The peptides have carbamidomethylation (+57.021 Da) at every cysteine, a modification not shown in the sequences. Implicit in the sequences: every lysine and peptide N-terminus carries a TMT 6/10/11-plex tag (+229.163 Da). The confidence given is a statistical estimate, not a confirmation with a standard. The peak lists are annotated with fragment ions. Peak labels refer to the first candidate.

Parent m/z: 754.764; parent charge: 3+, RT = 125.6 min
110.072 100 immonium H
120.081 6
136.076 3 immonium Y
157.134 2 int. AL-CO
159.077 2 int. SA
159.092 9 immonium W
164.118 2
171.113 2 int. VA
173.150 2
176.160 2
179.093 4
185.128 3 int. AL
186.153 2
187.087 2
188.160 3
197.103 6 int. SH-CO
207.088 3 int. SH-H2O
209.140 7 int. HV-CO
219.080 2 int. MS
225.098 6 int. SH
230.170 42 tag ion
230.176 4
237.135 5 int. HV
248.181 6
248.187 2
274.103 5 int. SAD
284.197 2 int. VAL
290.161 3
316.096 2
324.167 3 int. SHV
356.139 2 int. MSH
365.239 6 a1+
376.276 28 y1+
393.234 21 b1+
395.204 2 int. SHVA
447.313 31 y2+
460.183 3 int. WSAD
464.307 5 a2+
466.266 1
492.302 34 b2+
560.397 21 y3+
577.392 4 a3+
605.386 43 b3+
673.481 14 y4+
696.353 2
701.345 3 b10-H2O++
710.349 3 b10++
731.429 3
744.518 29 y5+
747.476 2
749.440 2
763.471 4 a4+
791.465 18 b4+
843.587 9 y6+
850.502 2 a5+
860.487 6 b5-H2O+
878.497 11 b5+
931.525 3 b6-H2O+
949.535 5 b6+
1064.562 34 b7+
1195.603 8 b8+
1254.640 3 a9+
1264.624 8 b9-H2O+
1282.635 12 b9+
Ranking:
- YVIWSADMSHVALLAK (99%)
Chemical formula: C100[13C]8H170N22[15N]2O26S
Calculated monoisotopic mass: 2261.2648 Da
Intensity explained: 92%
Bonds covered: 15 of 15
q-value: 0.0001
Source protein: Coatomer subunit alpha (COPA, P53621)
Taxon: Homo sapiens
Measured neutral mass: 2261.270 Da
Residues the ladder does not order: none

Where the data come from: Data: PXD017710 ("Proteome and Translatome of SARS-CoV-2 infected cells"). Material from Homo sapiens was analysed. Recorded for this sample: run type: fraction series; material: cells; fraction: 8. Proteolytic enzyme: trypsin. Spectra were acquired by HCD fragmentation; the instrument was Q Exactive HF.